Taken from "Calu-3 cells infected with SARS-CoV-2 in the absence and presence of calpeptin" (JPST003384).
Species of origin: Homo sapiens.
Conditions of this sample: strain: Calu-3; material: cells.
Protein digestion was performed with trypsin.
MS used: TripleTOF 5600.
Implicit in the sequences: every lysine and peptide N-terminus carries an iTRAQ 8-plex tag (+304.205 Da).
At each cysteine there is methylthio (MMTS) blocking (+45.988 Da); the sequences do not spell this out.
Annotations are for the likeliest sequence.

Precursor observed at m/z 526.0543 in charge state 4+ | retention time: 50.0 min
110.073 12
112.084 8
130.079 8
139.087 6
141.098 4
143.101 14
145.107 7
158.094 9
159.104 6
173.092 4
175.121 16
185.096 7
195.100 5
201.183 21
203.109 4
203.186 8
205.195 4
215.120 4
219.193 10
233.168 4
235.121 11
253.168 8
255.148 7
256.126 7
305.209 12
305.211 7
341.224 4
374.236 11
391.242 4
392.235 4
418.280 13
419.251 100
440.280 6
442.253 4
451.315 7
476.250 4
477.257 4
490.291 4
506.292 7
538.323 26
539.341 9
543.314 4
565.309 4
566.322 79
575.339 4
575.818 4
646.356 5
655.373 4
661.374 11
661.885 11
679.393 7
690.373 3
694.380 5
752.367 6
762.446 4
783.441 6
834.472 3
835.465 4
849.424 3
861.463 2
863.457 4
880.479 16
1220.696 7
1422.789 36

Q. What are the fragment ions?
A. Imm-H at 110.073, y1-NH3 at 158.094, TA internal at 173.092, y1 at 175.121, y2-NH3 at 255.148, tag ion at 305.211, b1 at 419.251, a2 at 538.323, b2 at 566.322, y10++ at 575.339, y6 at 646.356, y12++ at 661.374, b4-H2O at 762.446, y7 at 783.441, y8-NH3 at 863.457, y8 at 880.479, y11 at 1220.696, y13 at 1422.789

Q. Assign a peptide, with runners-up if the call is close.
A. NFLTTAIRPHGIFGPR (0.99)

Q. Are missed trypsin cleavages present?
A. No site was missed.

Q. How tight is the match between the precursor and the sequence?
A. Compared with the calculated m/z (526.0548), the error amounts to -0.9 ppm.

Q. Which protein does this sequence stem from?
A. Sterol-4-alpha-carboxylate 3-dehydrogenase, decarboxylating (NSDHL, Q15738), residues 192 to 207.